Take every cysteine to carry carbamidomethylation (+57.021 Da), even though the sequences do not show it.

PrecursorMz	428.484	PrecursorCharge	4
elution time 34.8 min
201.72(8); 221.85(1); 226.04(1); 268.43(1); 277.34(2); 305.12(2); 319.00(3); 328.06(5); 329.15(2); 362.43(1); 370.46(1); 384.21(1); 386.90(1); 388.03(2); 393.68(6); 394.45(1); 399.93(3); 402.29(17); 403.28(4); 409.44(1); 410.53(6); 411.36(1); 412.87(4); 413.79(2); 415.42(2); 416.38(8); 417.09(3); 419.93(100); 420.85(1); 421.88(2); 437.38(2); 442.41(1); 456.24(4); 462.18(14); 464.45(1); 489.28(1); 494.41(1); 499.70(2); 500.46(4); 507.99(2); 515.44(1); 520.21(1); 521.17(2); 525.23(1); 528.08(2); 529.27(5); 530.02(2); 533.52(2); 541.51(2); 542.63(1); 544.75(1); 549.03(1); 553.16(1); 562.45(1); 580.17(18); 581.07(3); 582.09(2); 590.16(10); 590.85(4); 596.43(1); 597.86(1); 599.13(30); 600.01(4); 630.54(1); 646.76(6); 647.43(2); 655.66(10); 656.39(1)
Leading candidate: GRNPQTGKEIDIPASK [0.99]
Modifications: none; Calculated monoisotopic mass: 1709.9060 Da; Explained intensity: 63%; From protein: DNA-binding protein HU (hup, Q99U17); Position in protein: 60-75; Neutral mass: 1709.907 Da
Matched peaks: 201.72 is y4++; 402.29 is y4; 403.28 is y4 13C; 419.93 is b8++; 462.18 is y13+++; 529.27 is y10++; 580.17 is y11++; 590.16 is b11-H2O++ or b11-NH3++; 599.13 is b11++; 655.66 is b12++

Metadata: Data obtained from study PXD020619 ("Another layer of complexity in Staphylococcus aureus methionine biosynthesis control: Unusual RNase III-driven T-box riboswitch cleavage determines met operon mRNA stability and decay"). The biological source of the sample is Staphylococcus aureus subsp. aureus str. Newman. The peptides come from proteins digested with trypsin. Note that fragmentation was by CID. The fragment scans are low resolution (about ±0.5 m/z).